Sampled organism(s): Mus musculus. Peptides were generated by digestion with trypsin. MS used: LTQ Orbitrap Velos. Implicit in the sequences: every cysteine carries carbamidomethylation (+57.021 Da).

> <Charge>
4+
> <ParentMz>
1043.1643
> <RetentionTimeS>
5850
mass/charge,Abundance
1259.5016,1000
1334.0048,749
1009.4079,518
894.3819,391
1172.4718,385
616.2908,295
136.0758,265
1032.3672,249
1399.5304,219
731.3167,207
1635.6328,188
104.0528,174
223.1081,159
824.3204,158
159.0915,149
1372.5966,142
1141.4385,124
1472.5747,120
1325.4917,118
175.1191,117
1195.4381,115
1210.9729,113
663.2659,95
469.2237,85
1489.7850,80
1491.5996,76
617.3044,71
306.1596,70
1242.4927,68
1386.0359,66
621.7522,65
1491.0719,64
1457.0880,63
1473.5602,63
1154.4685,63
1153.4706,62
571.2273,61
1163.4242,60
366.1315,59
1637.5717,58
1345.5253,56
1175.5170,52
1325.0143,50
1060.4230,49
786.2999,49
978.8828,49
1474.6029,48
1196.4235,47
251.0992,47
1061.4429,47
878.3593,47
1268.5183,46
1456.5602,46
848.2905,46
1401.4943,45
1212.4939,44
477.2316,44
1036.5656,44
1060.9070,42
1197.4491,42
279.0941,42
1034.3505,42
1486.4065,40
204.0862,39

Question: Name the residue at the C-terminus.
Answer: Arginine (R)

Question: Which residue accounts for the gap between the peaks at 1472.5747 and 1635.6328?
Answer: Gap of 163.0581 observed, consistent with residue mass 163.0633 for tyrosine (Y).

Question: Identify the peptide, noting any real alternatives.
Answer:
- RCPYSCWMTTEYPSHYGEDMDMISYDYDFYMR (confidence 99%)

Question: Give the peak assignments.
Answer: {"immonium M": 104.05, "immonium Y": 136.08, "immonium W": 159.09, "y1": 175.12, "y2": 306.16, "int. SYD": 366.13, "y3": 469.22, "b8 2+": 571.23, "y4": 616.29, "b9 2+": 621.75, "b10-H2O 2+": 663.27, "y5": 731.32, "b6": 824.32, "y6": 894.38, "b15 2+": 978.88, "y7": 1009.41, "b16 2+": 1060.42, "b8": 1141.44, "b18 2+": 1153.47, "y8-H2O": 1154.47, "y8": 1172.47, "b19 2+": 1210.97, "b9": 1242.49, "y9": 1259.50, "b21-H2O 2+": 1325.01, "b21-NH3 2+": 1325.49, "b21 2+": 1334.00, "y10": 1372.60, "b22 2+": 1399.53, "b11": 1472.57, "b24-NH3 2+": 1491.07, "b12": 1635.63}

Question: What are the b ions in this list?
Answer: b6, b8, b9, b11, b12, b15, b16, b18, b19, b21 and b22.

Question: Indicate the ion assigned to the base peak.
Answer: Assignment for m/z 1259.5016: y9, i.e. the last 9 residues (SYDYDFYMR), charge 1+.

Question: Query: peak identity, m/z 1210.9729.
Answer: m/z: 1210.9729 | Ion: b19 2+ | Description: the first 19 residues (RCPYSCWMTTEYPSHYGED), charge 2+